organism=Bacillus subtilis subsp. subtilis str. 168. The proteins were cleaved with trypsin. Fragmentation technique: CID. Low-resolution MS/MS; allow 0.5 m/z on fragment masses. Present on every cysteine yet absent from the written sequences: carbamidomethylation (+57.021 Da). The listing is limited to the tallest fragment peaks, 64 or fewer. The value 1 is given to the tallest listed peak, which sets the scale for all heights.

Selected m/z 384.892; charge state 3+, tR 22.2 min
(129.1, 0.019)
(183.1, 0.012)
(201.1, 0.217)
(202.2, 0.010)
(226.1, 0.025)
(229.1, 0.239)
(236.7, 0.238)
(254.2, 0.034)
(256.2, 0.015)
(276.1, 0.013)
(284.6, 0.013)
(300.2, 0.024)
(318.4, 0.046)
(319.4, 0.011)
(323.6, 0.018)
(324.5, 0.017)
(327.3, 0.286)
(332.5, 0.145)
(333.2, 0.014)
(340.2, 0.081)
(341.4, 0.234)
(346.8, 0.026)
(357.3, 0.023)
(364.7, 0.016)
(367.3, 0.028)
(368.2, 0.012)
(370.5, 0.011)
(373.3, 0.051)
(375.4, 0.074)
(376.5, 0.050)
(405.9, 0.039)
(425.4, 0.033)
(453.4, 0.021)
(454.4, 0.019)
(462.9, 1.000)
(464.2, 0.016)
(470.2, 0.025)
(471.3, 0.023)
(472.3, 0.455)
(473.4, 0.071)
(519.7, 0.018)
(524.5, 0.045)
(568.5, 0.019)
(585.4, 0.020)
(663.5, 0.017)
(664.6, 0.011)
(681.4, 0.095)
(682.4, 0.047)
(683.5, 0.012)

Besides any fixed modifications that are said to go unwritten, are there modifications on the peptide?
None to report.

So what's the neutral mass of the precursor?
Using (m/z − 1.00728) × 3, the mass is 1151.654 Da.

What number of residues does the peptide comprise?
Residue count: 10.

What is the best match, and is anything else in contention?
1) DLNKPLPVEK | secure

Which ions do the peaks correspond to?
462.9 (y8(2+)); 472.3 (y4); 229.1 (b2); 341.4 (b6(2+)); 201.1 (a2); 681.4 (b6); 375.4 (y3); 473.4 (y4 M+1); 405.9 (y7(2+)); 471.3 (b4); 357.3 (y3-H2O); 585.4 (y5)

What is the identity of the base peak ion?
mz=462.9; ion=y8(2+); description=the last 8 residues (NKPLPVEK), charge 2+

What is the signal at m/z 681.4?
m/z 681.4 = b6; the first 6 residues (DLNKPL), charge 1+.

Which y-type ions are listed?
y3, y4, y5, y7 and y8.

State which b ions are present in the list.
b2, b4 and b6.